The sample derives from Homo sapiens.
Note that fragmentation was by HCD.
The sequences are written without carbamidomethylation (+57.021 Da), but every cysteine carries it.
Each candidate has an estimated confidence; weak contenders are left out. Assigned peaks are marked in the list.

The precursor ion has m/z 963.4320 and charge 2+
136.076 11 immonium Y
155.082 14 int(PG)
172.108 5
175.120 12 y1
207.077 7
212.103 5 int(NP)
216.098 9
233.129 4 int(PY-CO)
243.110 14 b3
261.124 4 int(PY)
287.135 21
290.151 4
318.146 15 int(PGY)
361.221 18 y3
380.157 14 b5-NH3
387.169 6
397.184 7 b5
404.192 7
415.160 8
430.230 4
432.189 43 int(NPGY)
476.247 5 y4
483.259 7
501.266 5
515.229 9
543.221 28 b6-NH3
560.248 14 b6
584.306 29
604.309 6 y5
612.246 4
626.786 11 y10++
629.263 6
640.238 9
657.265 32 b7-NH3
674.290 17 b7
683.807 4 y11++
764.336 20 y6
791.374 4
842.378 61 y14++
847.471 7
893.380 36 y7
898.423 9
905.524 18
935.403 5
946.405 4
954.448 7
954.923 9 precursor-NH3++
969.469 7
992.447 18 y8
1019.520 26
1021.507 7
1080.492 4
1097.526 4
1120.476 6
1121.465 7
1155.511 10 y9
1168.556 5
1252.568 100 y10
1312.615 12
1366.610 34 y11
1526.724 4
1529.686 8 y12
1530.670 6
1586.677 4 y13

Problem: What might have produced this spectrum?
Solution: AGNPGYNPYVECQDSVR - 99%
Probable co-eluting peptide: TNAITLGSAQAGQEPGPGEK, 2+, precursor 963.48. Ions: b2 216.098, b3 287.135, y4 430.230, b5 501.266, y6 584.306, y9 898.423, y10 969.469, y11 1097.526, y12 1168.556, y14 1312.615